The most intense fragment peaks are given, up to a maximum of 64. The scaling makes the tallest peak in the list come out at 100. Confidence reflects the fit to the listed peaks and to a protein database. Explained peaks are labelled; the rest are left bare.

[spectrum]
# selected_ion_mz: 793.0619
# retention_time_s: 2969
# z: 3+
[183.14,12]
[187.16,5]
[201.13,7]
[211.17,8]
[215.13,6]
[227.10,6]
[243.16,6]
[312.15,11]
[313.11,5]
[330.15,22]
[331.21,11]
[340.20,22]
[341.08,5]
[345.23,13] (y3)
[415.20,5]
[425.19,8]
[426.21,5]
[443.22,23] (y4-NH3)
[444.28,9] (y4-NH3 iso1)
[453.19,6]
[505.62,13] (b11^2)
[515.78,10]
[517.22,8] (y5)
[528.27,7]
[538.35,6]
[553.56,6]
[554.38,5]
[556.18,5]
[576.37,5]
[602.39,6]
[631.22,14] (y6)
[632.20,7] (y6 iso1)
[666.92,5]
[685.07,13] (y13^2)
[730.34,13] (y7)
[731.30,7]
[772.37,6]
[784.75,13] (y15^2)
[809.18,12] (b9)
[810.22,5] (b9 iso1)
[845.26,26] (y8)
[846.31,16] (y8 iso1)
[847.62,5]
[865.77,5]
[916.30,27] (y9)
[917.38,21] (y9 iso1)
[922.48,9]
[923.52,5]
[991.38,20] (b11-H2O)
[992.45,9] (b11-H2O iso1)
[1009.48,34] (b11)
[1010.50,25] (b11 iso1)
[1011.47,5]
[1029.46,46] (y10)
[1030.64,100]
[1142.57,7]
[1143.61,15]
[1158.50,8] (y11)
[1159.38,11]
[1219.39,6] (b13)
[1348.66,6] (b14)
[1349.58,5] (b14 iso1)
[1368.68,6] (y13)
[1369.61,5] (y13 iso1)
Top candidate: HLGSQGGGDLSPLELADVNGDGLR 99%
Modified residues: none
Elemental formula: C99H161N31O37
Matched intensity: 51%
Backbone bonds with an ion: 10 of 23
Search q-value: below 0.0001
Source protein: Protein FAM234B (FAM234B, A2RU67)
Position in protein: 139-162

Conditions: Species listed for the study: Homo sapiens and Human coronavirus OC43. The peptides result from digestion with trypsin. Spectra from Orbitrap Fusion Lumos, fragmentation method HCD. Expect fragment mass errors of up to 0.5 m/z.